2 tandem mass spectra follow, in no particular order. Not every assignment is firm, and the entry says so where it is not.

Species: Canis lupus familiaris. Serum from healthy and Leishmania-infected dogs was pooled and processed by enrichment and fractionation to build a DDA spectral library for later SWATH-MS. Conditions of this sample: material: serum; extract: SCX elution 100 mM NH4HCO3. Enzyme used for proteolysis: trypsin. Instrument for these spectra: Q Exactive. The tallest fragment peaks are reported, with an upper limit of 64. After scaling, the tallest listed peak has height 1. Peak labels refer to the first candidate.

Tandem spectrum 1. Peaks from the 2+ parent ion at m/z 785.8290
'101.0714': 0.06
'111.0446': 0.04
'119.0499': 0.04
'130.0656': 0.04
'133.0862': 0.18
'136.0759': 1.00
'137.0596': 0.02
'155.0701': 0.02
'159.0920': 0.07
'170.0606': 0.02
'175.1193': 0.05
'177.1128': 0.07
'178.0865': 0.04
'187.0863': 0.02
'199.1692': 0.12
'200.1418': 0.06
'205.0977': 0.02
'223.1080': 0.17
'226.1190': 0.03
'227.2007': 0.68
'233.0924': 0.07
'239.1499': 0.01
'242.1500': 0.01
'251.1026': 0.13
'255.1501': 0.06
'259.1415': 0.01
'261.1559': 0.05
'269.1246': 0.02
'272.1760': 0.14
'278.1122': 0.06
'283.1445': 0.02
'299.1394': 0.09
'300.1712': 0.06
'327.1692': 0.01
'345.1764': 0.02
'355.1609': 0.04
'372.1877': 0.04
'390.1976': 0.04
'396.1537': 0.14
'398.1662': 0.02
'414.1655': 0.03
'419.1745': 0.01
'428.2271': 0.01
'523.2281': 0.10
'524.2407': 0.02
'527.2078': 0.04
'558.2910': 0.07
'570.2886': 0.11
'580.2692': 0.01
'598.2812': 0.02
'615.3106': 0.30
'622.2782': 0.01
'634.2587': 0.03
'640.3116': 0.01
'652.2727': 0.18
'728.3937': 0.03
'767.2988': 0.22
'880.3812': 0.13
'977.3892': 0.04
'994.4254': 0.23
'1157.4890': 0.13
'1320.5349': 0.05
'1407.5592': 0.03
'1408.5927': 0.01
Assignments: 175.12 -> y1 | 523.23 -> y4 | 652.27 -> y5 | 767.30 -> y6 | 880.38 -> y7 | 994.43 -> y8 | 1157.49 -> y9 | 251.10 -> b2 | 414.17 -> b3 | 259.14 -> y2-NH3 | 419.17 -> y3-NH3 | 634.26 -> y5-H2O | 977.39 -> y8-NH3 | 233.09 -> b2-H2O | 396.15 -> b3-H2O | 223.11 -> a2 | 278.11 -> int. YN | 136.08 -> imm. Y
Top hit: YSYYNLDESC(+57.02)TR
Chance of being right: 99%
Mods: carbamidomethylation on C10 | Molecular formula: C67H95N17O25S | Calculated monoisotopic mass: 1569.6406 Da | Cleavages seen: 8 of 11 | Protein: Complement C3 (C3, A0A8C0NYP3)

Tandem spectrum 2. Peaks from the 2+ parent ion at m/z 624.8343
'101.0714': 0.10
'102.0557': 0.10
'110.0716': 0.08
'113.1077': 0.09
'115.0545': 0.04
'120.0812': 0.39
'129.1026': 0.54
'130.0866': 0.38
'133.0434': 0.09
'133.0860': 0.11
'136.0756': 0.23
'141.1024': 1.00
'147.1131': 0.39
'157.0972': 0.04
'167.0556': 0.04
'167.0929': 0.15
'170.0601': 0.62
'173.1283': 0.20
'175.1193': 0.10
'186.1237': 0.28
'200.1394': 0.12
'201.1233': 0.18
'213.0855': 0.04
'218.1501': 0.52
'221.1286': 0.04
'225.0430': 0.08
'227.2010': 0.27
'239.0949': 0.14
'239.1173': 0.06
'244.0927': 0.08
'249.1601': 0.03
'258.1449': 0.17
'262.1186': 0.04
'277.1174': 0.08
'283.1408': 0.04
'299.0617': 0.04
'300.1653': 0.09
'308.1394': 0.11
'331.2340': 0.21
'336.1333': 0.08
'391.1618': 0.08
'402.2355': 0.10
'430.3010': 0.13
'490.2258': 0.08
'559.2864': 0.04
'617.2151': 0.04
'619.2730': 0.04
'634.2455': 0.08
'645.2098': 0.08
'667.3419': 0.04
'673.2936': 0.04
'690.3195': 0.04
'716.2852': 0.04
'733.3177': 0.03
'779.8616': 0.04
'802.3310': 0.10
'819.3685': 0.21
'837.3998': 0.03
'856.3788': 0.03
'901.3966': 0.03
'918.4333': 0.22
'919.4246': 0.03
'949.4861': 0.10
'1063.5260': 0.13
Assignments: 147.11 -> y1 | 218.15 -> y2 | 331.23 -> y3 | 430.30 -> y4 | 949.49 -> y8 | 186.12 -> b1 | 300.17 -> b2 | 690.32 -> b5 | 819.37 -> b6 | 918.43 -> b7 | 129.10 -> y1-H2O | 130.09 -> y1-NH3 | 200.14 -> y2-H2O | 201.12 -> y2-NH3 | 283.14 -> b2-NH3 | 673.29 -> b5-NH3 | 802.33 -> b6-NH3 | 901.40 -> b7-NH3 | 391.16 -> int. ENF | 490.23 -> int. NFEV | 102.06 -> imm. E | 120.08 -> imm. F
Top hit: (+57.02)-KNENFEVIAK
Chance of being right: 50%
Not ruled out: K(+57.02)NENFEVIAK, probability 40%
Protein: Complement C3 (C3, A0A8C0NYP3)